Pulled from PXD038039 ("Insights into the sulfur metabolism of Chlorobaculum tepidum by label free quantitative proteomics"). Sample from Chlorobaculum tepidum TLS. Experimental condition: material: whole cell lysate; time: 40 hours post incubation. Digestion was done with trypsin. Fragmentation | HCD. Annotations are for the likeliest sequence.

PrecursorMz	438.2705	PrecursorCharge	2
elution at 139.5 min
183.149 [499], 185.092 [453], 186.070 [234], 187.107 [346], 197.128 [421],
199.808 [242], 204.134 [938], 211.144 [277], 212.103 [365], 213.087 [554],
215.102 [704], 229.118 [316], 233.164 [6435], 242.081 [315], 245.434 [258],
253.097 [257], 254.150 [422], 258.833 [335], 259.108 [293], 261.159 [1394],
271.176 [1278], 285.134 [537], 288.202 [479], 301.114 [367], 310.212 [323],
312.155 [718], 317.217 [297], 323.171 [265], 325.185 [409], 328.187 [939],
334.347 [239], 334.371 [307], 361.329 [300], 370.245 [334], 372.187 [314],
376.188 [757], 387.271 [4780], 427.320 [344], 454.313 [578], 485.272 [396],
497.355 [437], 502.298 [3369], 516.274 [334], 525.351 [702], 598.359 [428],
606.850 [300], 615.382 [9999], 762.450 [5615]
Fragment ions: 288.202 (y2 +LR); 387.271 (y3 +V); 502.298 (y4 +D); 615.382 (y5 +L); 762.450 (y6 +F); 261.159 (b2 +IF); 271.176 (y2-17); 370.245 (y3-17); 485.272 (y4-17); 598.359 (y5-17); 233.164 (a2); 187.107 (int DV-28); 215.102 (int DV); 229.118 (int LD); 328.187 (int LDV); 376.188 (int FLD)
Peptide call: IFLDVLR
Assignment confidence: confident
Molecular formula: C42H70N10O10
Mass error: -1.4 ppm
Bonds covered: 5 of 6
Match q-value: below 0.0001
Organism: Chlorobaculum tepidum
Observed mass: 874.526 Da